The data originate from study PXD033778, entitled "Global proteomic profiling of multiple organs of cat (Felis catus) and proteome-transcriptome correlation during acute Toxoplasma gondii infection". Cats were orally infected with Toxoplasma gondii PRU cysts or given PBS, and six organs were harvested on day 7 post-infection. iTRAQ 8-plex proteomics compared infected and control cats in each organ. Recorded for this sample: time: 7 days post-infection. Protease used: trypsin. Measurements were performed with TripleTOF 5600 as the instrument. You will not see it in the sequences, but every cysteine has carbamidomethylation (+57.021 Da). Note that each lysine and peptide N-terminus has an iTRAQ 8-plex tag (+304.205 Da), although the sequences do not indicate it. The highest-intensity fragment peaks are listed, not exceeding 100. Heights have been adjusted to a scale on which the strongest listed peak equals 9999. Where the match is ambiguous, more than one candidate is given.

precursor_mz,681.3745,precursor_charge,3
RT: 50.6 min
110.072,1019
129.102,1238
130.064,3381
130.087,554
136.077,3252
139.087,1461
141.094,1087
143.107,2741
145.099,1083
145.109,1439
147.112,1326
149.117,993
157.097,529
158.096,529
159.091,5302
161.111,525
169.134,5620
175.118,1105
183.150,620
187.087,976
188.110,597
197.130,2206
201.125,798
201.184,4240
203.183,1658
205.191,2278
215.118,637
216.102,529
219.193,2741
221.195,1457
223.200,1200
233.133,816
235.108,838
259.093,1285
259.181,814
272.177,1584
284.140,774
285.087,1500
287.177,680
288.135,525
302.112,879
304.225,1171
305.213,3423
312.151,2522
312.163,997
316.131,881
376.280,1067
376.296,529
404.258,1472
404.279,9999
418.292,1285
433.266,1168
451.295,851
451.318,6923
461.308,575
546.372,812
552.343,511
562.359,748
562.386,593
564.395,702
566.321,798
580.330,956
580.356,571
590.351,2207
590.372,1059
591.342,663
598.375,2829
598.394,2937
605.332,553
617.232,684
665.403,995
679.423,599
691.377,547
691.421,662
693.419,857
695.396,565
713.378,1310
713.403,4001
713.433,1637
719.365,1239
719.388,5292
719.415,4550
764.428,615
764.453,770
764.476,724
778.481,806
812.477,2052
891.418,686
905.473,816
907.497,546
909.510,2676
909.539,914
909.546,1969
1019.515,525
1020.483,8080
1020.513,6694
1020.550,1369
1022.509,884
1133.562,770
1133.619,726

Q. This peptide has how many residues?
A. Residue count: 11.

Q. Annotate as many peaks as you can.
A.
451.318: y1 +K
598.394: y2 +F
713.403: y3 +D
812.477: y4 +V
909.539: y5 +P
404.279: b1 +V
590.351: b2 +W
719.415: b3 +E
905.473: b4 +W
1020.513: b5 +D
695.396: y3-H2O
376.280: a1
562.359: a2
691.421: a3
617.232: int. WEWD
159.091: immonium W
305.213: intact tag

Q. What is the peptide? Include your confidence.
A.
- VWEWDIPVDFK (0.99)

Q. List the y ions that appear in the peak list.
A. y1, y2, y3, y4 and y5.

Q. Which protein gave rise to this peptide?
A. Pre-mRNA-processing factor 17 (CDC40, M3WJC0), residues 444 to 454.